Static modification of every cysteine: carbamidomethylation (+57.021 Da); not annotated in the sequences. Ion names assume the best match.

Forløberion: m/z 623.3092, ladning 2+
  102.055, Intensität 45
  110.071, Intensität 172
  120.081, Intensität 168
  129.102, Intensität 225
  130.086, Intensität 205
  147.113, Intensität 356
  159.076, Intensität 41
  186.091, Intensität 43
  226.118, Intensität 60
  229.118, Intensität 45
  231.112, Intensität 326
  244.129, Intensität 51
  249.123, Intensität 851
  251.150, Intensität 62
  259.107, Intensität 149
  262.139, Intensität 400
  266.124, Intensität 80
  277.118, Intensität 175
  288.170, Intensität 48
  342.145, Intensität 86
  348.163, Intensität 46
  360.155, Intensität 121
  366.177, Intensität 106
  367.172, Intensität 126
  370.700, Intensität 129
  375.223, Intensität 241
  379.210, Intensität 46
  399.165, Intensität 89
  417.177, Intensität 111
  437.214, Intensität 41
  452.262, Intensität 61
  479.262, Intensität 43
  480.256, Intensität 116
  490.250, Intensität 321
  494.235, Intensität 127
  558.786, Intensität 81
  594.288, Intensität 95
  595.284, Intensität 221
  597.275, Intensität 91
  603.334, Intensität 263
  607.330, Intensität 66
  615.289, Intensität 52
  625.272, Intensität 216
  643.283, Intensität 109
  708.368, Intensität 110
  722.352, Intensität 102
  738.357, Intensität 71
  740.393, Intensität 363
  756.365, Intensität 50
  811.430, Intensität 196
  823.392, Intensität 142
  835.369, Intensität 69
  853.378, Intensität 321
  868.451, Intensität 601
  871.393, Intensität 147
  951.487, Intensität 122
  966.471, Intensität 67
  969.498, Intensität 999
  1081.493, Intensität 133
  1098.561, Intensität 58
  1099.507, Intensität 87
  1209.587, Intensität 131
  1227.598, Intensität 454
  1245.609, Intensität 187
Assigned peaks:
* 969.498 = y9
* 249.123 = a2
* 868.451 = y8
* 262.139 = y2
* 740.393 = y6
* 147.113 = y1
* 490.250 = y4
* 853.378 = b8-H2O
* 603.334 = y5
* 375.223 = y3
* 129.102 = y1-H2O
* 625.272 = b6-H2O
* 130.086 = y1-NH3
* 811.430 = y7
* 1245.609 = p
* 277.118 = b2
* 110.071 = H immonium
* 120.081 = F immonium
* 259.107 = b2-H2O
* 871.393 = b8
* 1081.493 = b10-H2O
* 370.700 = y6^2
* 367.172 = int(TGAH)
* 951.487 = y9-H2O
* 360.155 = b3-H2O
* 417.177 = b4-H2O
* 643.283 = b6
* 366.177 = int(HID)
* 1099.507 = b10
* 558.786 = y10^2
* 266.124 = int(GAH)
* 738.357 = b7-H2O
* 966.471 = b9-H2O
* 251.150 = int(HI)
* 1098.561 = y10-H2O
* 615.289 = a6
* 244.129 = y2-H2O
* 756.365 = b7
* 379.210 = int(GAHI)
* 102.055 = a1
* 229.118 = int(ID)
* 479.262 = int(HIDI)
* 437.214 = int(AHID)
* 159.076 = int(TG)
Assignment: EFTGAHIDIDK (99%)
Theoretical neutral mass: 1244.6037 Da | Precursor mass error: +0.1 ppm | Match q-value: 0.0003 | Neutral mass: 1244.604 Da | Order not fixed by the main ion series: none

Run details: Peptides were generated by digestion with trypsin. Spectra from Orbitrap Fusion Lumos.